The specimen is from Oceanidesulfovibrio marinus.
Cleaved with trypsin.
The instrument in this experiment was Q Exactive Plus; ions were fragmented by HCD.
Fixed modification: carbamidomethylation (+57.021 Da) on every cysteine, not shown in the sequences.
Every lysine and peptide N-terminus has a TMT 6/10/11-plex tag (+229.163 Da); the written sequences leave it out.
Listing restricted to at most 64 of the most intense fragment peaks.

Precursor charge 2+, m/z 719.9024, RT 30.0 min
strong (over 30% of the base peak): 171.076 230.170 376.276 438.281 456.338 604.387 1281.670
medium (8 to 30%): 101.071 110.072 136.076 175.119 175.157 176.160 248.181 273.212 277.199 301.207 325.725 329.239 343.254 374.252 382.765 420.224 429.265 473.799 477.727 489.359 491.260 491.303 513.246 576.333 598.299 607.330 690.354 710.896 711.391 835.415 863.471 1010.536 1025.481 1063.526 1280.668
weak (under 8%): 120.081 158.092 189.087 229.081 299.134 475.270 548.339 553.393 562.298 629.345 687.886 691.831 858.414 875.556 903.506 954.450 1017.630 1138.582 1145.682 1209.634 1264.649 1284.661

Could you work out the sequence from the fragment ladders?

For precursor m/z 719.9024 and charge 2+: neutral mass 1437.790 Da.

y-ion series, C-terminus onward, starting at 19.018 (water plus a proton):
y1 376.276: +357.258 = K(+229.16)
y2 491.303: +115.027 = D
y3 604.387: +113.084 = L/I
y ion 863.471: +259.084 = tentatively C(+57.02) + V, or M + Q, order unknown
y ion 1010.536: +147.065 = F
From the final y ion to the whole peptide (MH+): 428.26 = tentatively A + Q, after taking off the terminal +229.16, order unknown

b ladder as read from the N-terminus, with a proton (1.007) as the base:
b1 301.207: +300.200 = A with the terminal +229.16
b2 429.265: +128.058 = Q
b3 576.333: +147.068 = F
b ion 835.415: +259.082 = tentatively C(+57.02) + V, or M + Q, order unknown
b ion 1063.526: +228.111 = tentatively D + L/I, or E + V, or M + P, order unknown
Whole peptide (MH+, less water) minus the last b ion: 357.26 = K(+229.16)

These steps get as far as AQF[259.082 Da]LDK, leaving the gaps open. I and L are not distinguished.

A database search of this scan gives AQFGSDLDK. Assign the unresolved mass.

259.082 = GSD (calculated 259.080)
Total: 1437.787 Da calculated, 1437.790 Da from the precursor.

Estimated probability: 0.99
Annotation:
101.071  Q immonium
120.081  F immonium
230.170  whole tag
273.212  a1
301.207  b1
376.276  y1
429.265  b2
491.303  y2
548.339  a3
576.333  b3
604.387  y3
710.896  parent-H2O++
711.391  parent-NH3++
835.415  b6
863.471  y6
1010.536  y7
1063.526  b8